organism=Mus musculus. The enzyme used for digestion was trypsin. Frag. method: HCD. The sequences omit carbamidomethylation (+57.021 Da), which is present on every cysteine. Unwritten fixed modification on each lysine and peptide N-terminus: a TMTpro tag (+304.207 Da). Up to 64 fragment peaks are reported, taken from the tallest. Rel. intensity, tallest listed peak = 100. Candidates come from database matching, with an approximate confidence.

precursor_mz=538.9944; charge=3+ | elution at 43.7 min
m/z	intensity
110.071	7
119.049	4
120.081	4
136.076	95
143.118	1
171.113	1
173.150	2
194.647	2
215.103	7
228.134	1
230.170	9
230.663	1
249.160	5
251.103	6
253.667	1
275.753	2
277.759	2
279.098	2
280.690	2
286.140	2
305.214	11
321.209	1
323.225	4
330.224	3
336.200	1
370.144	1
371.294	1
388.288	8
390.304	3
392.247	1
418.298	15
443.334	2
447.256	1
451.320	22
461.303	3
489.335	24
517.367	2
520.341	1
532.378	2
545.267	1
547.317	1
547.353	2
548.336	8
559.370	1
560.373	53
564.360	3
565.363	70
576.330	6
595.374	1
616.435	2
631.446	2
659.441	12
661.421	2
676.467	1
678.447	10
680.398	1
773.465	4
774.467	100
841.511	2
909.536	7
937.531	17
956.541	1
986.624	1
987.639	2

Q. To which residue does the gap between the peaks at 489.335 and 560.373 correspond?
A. Here the gap is 71.038, a match for alanine (A) with its residue mass of 71.037.

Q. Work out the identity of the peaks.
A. 774.467 [b5], 136.076 [Imm-Y], 565.363 [y2], 560.373 [b3], 489.335 [b2], 451.320 [y1], 937.531 [b6], 418.298 [b1], 659.441 [b4], 305.214 [whole tag], 678.447 [y3], 548.336 [y2-17], 909.536 [a6], 215.103 [int. VD], 251.103 [int. DY-28], 390.304 [a1], 279.098 [int. DY], 286.140 [int. AVD], 532.378 [a3], 661.421 [y3-17], 547.353 [y2-18], 841.511 [y4], 631.446 [a4], 171.113 [int. AV], 143.118 [int. AV-28], 228.134 [int. IN], 956.541 [y5]

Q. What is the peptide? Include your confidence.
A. LAAVDYINK [0.99]